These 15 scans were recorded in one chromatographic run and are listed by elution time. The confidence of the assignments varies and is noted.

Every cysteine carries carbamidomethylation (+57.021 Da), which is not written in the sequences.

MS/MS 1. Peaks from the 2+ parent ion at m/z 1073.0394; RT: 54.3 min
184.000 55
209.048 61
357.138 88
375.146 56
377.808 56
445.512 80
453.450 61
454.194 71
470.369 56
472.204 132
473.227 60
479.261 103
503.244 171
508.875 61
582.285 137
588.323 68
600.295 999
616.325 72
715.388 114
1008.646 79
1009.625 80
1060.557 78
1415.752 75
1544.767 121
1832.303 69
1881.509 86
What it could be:
  LLHDHVTMLQNIEPPGSDK isolated at M+1 | 90%
What each peak is: int. PGSD (357.138), int. PPGSD (454.194), b4 (479.261), y5 (503.244), y6-H2O (582.285), a5 (588.323), y6 (600.295), b5 (616.325), b6 (715.388), b9 (1060.557), b12 (1415.752), b13 (1544.767)

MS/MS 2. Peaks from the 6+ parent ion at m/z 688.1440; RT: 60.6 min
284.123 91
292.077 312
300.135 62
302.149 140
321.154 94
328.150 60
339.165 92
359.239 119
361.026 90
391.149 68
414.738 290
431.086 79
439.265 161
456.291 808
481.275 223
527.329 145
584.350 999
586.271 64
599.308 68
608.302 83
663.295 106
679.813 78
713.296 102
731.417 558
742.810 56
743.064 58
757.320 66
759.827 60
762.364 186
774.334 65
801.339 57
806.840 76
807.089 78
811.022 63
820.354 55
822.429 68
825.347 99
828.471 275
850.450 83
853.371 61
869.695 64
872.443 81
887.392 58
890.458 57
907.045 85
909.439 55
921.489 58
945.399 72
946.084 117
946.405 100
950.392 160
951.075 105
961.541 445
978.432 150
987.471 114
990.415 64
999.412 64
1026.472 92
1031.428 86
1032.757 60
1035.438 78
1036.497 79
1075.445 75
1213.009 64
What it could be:
  MCVSCEHFRPHAHPDAEQPHHCQFLDAPFGAPALR isolated at M+1 | 85%
What each peak is: int. PDA (284.123), b2 (292.077), int. PFG (302.149), y3 (359.239), b3 (391.149), y8²⁺ (414.738), y4-NH3 (439.265), y4 (456.291), y5 (527.329), y6 (584.350), y7 (731.417), b13²⁺ (825.347), y8 (828.471), b23³⁺ (950.392), b24³⁺ (999.412), b17²⁺ (1031.428), b26³⁺ (1075.445)

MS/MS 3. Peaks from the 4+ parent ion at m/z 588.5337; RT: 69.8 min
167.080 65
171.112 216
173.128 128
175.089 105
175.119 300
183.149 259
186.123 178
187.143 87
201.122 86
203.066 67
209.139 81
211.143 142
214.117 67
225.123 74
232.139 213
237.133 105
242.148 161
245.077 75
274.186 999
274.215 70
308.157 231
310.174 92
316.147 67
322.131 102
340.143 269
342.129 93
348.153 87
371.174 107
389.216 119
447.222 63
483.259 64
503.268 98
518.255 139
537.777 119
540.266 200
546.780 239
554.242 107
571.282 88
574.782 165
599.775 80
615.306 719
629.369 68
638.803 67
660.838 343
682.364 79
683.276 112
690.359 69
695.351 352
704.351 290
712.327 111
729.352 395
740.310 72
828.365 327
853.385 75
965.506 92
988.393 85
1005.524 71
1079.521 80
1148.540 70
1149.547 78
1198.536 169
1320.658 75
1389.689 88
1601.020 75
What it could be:
  GLAMHVDELGKPLCPCNFYK isolated at M+2 | 90%
What each peak is: b2 (171.112), b3 (242.148), y2 (310.174), b15³⁺ (540.266), y4 (571.282), y9²⁺ (599.775), y6 (828.365), b8 (853.385), y7 (988.393), y9 (1198.536)

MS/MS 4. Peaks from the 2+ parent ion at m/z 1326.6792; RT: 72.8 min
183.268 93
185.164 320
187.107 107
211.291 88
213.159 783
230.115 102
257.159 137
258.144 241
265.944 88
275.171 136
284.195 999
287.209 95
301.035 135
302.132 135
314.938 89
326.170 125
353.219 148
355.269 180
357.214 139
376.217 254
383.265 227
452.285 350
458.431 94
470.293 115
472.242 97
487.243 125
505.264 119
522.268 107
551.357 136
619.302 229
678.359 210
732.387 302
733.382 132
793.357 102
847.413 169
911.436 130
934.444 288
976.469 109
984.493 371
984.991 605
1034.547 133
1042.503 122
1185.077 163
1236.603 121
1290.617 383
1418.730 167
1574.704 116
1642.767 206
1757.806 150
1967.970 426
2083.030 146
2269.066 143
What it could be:
  VIAVSVDPLDSHKGWISDINETQK isolated at M+1 | 99%
What each peak is: a2 (185.164), int. VS (187.107), b2 (213.159), int. TQ (230.115), y2-H2O (257.159), y2-NH3 (258.144), y2 (275.171), b3 (284.195), int. SVD (302.132), int. DPL (326.170), a4 (355.269), int. AVSV (357.214), y3 (376.217), b4 (383.265), b5-H2O (452.285), b5 (470.293), y4-H2O (487.243), y4 (505.264), b6-H2O (551.357), y5 (619.302), int. PLDSHK (678.359), y6 (732.387), y7 (847.413), y8 (934.444), y17²⁺ (984.493), y17²⁺ M+1 (984.991), y11 (1290.617), y12 (1418.730), y17 (1967.970), y18 (2083.030), y20 (2269.066)

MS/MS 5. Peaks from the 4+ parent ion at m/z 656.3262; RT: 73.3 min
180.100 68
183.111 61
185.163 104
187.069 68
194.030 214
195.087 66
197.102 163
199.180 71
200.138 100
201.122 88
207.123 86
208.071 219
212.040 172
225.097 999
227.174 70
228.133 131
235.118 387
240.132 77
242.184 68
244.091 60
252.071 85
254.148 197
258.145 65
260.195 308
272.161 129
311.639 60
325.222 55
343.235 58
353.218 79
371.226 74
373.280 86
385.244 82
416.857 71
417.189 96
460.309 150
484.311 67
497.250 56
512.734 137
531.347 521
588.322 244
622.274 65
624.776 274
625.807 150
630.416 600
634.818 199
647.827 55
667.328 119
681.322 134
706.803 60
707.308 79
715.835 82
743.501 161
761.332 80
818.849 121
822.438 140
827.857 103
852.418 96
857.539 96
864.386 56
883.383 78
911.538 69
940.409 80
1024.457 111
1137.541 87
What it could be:
  SHPHYVFAHGDICDQNLVASLLK isolated at M+1 | 98%
What each peak is: int. SL-H2O (183.111), int. HG (195.087), a2 (197.102), int. LL-CO (199.180), int. NL-CO (200.138), int. SL (201.122), int. HP-CO (207.123), b2 (225.097), int. LL (227.174), int. NL (228.133), int. HP (235.118), int. VAS-H2O (240.132), y2-H2O (242.184), int. DQ (244.091), int. ASL-H2O (254.148), int. VAS (258.145), y2 (260.195), int. ASL (272.161), b5²⁺ (311.639), int. LVAS (371.226), y3 (373.280), int. ASLL (385.244), b11³⁺ (416.857), b11³⁺ M+1 (417.189), y4 (460.309), int. PHYV (497.250), y5 (531.347), b5 (622.274), b11²⁺ (624.776), y6 (630.416), b12²⁺ (681.322), y7 (743.501), b13²⁺ (761.332), b14²⁺ (818.849), y8 (857.539)

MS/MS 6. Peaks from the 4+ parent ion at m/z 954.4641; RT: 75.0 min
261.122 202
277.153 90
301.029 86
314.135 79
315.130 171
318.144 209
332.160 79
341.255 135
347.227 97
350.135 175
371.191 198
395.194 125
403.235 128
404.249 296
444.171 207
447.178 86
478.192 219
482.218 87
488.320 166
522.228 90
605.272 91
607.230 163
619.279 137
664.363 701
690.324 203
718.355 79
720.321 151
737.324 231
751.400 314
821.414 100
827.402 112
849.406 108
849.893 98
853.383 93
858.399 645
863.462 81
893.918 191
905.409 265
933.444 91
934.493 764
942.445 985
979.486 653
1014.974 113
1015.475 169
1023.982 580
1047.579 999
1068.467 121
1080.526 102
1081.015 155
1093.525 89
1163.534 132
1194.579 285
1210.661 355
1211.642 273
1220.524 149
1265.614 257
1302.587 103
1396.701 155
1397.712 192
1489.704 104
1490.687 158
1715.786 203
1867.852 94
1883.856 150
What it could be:
  KVIFSSSGGAIYGEQEIYPAPESHATNPMSPYGISK isolated at M+2 | 98%
What each peak is: int. YP (261.122), int. IY (277.153), int. PES (314.135), int. GEQ (315.130), int. PYG (318.144), int. YPA (332.160), b3 (341.255), y3 (347.227), int. YGE (350.135), int. QEI (371.191), y4 (404.249), int. GEQE (444.171), int. YGEQ (478.192), b4 (488.320), int. PESHA (522.228), int. PAPESH (619.279), y6 (664.363), y7 (751.400), b16²⁺ (827.402), y23³⁺ (849.406), y16-NH3²⁺ (849.893), y16²⁺ (858.399), b9 (863.462), y17²⁺ (893.918), y18-H2O²⁺ (933.444), b10 (934.493), y18²⁺ (942.445), y9 (979.486), y19-H2O²⁺ (1014.974), y19-NH3²⁺ (1015.475), y19²⁺ (1023.982), b11 (1047.579), y20²⁺ (1080.526), y10 (1093.525), y11 (1194.579), b12 (1210.661), y12 (1265.614), b14 (1396.701), b14 M+1 (1397.712), y14 (1489.704), y16 (1715.786)

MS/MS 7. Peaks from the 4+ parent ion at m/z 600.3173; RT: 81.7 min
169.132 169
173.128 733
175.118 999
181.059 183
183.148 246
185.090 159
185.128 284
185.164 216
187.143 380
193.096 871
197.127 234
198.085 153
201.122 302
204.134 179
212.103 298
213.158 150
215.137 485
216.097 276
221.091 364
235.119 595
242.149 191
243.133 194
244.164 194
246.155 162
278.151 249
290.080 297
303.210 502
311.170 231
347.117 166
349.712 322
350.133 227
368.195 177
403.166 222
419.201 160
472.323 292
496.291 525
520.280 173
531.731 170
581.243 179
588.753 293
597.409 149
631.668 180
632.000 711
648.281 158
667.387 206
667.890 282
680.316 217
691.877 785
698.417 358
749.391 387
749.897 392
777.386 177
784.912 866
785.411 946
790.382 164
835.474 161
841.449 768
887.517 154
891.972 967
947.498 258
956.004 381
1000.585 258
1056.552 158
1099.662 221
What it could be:
  ASQSLQTLADYLDRHPEALIR isolated at M+1 | 99%
What each peak is: y1 (175.118), y6²⁺ (349.712), int. ADY (350.133), y4 (472.323), y8²⁺ (496.291), y11²⁺ (691.877), y6 (698.417), y12²⁺ (749.391), y12²⁺ M+1 (749.897), y13²⁺ (784.912), y13²⁺ M+1 (785.411), y7 (835.474), y14²⁺ (841.449), y15²⁺ (891.972), y16-NH3²⁺ (947.498), y16²⁺ (956.004)

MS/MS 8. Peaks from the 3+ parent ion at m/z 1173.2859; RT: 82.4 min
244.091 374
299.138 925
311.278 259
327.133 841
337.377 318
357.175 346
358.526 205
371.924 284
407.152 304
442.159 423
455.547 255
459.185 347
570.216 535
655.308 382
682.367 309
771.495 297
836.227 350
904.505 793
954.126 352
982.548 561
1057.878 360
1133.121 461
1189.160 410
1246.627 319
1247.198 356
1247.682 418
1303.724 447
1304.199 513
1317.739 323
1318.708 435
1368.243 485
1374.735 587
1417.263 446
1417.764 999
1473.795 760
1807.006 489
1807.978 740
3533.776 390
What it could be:
  YYDQIVEIDLSKLEPHVVGPHTPDLARPVSK isolated at M+2 | 90%
What each peak is: a2 (299.138), b2 (327.133), int. DQI (357.175), int. YDQ (407.152), b3 (442.159), b4 (570.216), y9 (982.548), y22²⁺ (1189.160), y12 (1317.739), y13 (1374.735), y26²⁺ (1417.263), y26²⁺ M+1 (1417.764), y14 (1473.795), y17 (1807.006)

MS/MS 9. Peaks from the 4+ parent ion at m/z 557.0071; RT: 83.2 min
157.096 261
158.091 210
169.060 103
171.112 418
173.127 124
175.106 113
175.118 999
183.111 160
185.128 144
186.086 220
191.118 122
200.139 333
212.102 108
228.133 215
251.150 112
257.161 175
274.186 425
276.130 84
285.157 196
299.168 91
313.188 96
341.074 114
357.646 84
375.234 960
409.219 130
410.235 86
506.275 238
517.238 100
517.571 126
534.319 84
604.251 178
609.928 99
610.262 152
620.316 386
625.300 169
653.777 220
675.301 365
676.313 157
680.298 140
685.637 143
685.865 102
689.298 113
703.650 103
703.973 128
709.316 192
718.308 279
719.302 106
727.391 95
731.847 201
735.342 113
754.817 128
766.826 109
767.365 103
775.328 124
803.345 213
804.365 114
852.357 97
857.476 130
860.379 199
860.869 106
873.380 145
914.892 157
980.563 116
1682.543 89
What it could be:
  VANLYDMIHPNALDNMTVR and a calcium ion in place of two protons (+37.947 Da), position not fixed by the fragments | 90%
What each peak is: y1-NH3 (158.091), b2 (171.112), y1 (175.118), int. AL (185.128), int. AN (186.086), int. NL-CO (200.139), int. PN (212.102), int. NL (228.133), int. IH (251.150), a3 (257.161), y2 (274.186), b3 (285.157), int. ANL (299.168), y3 (375.234), y4 (506.275), y15³⁺ (609.928), y15³⁺ M+1 (610.262), y5 (620.316), y11-H2O²⁺ (625.300), b11²⁺ (653.777), b12-H2O²⁺ (680.298), y17³⁺ (685.637), b12²⁺ (689.298), y18³⁺ (709.316), y6-NH3 (718.308), y6 (735.342), b14²⁺ (803.345), b15²⁺ (860.379)

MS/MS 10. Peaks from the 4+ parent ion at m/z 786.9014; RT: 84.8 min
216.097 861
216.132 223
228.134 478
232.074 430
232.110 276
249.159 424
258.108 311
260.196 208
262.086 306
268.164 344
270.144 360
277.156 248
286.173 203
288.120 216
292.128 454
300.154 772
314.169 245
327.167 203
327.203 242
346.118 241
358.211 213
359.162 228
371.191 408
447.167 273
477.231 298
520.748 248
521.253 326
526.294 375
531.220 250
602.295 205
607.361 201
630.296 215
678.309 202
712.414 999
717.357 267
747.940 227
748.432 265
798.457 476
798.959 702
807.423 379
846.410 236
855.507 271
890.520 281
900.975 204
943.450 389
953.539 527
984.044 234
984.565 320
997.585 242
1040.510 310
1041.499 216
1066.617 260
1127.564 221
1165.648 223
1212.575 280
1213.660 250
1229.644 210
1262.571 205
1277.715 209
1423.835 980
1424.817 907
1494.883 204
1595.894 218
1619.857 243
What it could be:
  AEVACVTCGQTGEAITAPLFLGKLEHEIK isolated at M+2 | 90%
What each peak is: int. GEA (258.108), y2 (260.196), int. AIT-H2O (268.164), int. TAP (270.144), int. AIT (286.173), int. TGE (288.120), b3 (300.154), int. EAI (314.169), int. CGQ (346.118), int. PLF (358.211), b4 (371.191), int. TCGQ (447.167), y4 (526.294), b5 (531.220), a6 (602.295), y10²⁺ (607.361), b6 (630.296), y12²⁺ (712.414), y13²⁺ (747.940), y14²⁺ (798.457), y14²⁺ M+1 (798.959), y16²⁺ (890.520), y8 (953.539), y9 (1066.617), y12 (1423.835), y13 (1494.883), y14 (1595.894)

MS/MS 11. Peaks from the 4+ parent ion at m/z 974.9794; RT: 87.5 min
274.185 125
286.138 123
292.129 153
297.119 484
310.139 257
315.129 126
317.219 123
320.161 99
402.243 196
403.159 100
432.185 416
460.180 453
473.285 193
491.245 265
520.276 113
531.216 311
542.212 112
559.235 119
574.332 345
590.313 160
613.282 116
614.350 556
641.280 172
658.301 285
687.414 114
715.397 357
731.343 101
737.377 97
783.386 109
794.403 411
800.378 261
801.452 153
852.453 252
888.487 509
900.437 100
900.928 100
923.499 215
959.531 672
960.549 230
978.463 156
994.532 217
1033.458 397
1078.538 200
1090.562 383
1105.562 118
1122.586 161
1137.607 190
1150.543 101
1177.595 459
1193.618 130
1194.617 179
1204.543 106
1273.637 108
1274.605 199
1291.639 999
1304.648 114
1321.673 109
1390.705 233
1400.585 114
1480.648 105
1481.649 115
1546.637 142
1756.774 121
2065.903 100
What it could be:
  EQGYALTAFYDSHHPAALSLASELQAQAAHTPAEVAK isolated at M+3 | 90%
What each peak is: int. GYA (292.129), b3-H2O (297.119), b3 (315.129), y3 (317.219), int. TAF (320.161), b4-H2O (460.180), b5-H2O (531.216), y6 (614.350), b18³⁺ (658.301), y7 (715.397), y8 (852.453), y9 (923.499), b18-NH3²⁺ (978.463), y10 (994.532), y11-NH3 (1105.562), y11 (1122.586), y23²⁺ (1137.607), y12 (1193.618), y12 M+1 (1194.617), y13-NH3 (1304.648), y13 (1321.673)

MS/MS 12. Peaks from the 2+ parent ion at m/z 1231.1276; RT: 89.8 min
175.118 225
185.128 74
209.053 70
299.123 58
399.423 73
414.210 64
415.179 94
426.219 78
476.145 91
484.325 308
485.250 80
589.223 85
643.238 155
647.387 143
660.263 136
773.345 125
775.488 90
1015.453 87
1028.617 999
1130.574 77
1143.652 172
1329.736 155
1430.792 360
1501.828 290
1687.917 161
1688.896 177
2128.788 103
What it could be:
  AIDDMNLWATSVN[Deamidated]GPVKYPVIR isolated at M+1 | 90%
What each peak is: y1 (175.118), b2 (185.128), int. NLW (414.210), b4 (415.179), int. DDMN (476.145), y4 (484.325), int. NLWA (485.250), b6-NH3 (643.238), y5 (647.387), b6 (660.263), b7 (773.345), y6 (775.488), y9 (1028.617), y10 (1143.652), y12 (1329.736), y13 (1430.792), y14 (1501.828), y15 (1687.917)

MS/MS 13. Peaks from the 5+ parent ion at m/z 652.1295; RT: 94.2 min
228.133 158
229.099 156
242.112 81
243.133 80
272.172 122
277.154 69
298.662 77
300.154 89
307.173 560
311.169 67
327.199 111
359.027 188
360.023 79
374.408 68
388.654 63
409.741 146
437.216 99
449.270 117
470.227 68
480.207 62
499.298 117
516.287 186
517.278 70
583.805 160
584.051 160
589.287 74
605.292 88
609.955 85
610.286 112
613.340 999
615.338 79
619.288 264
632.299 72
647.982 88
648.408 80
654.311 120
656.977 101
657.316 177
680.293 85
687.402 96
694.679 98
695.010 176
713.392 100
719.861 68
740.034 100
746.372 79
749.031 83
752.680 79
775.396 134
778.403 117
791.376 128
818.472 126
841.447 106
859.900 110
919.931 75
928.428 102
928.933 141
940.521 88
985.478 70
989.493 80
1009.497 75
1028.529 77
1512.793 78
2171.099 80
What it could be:
  ERSIDEM[Oxidation]KDADELIGHILYLEGVPNVQR isolated at M+1 | 65%
What each peak is: y5-NH3²⁺ (298.662), int. LEG (300.154), y5²⁺ (307.173), int. VPN (311.169), y4 (516.287), y5 (613.340), b16³⁺ (619.288), b17³⁺ (656.977), b17³⁺ M+1 (657.316), b18³⁺ (694.679), b18³⁺ M+1 (695.010), b19³⁺ (749.031), b15²⁺ (859.900), b16²⁺ (928.428), b16²⁺ M+1 (928.933)

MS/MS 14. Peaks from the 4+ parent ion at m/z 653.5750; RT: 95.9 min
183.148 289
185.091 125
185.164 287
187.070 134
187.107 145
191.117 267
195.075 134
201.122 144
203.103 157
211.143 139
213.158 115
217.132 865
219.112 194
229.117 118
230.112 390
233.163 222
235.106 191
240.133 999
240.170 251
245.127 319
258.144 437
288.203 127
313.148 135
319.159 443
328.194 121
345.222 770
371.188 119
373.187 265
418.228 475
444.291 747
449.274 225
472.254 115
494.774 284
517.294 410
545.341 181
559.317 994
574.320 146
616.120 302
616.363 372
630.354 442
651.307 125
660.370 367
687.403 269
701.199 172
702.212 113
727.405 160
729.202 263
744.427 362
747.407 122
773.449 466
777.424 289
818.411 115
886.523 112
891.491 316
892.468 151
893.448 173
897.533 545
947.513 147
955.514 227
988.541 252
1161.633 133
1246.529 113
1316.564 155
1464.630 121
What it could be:
  GTVIFADGSTYAHEGVLDFADVGLR isolated at M+1 | 90%
What each peak is: b3-H2O (240.133), b3 (258.144), y2 (288.203), y3-NH3 (328.194), y3 (345.222), y4 (444.291), y5 (559.317), y6 (630.354), y7 (777.424), y11 (1161.633)

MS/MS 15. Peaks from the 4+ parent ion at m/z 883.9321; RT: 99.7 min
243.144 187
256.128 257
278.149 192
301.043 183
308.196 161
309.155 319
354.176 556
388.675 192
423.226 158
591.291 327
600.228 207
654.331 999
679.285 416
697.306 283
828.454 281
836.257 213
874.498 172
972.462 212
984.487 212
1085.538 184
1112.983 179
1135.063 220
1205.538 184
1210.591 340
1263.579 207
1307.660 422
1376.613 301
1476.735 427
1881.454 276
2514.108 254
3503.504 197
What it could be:
  PEHTMTPPM[Oxidation]PGAIPGAQPGTAPAPPIDFLEYWK isolated at M+2 | 50%
  PEHTMTPPMP[Oxidation]GAIPGAQPGTAPAPPIDFLEYWK isolated at M+2 | 5%
What each peak is (top candidate): int. PGT (256.128), int. PPI (308.196), int. PGAQ (354.176), b7-H2O²⁺ (388.675), y10²⁺ (654.331), b6-H2O (679.285), b6 (697.306), y9 (1210.591), y10 (1307.660), b13 (1376.613)

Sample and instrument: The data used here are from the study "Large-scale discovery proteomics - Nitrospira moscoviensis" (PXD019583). Sample origin: Nitrospira moscoviensis. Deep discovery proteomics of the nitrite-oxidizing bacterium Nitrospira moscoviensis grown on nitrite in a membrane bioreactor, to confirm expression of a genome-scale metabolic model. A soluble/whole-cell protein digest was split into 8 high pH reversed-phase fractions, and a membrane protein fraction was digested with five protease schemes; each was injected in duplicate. Enzymatic digestion was performed using trypsin. The instrument was Q Exactive.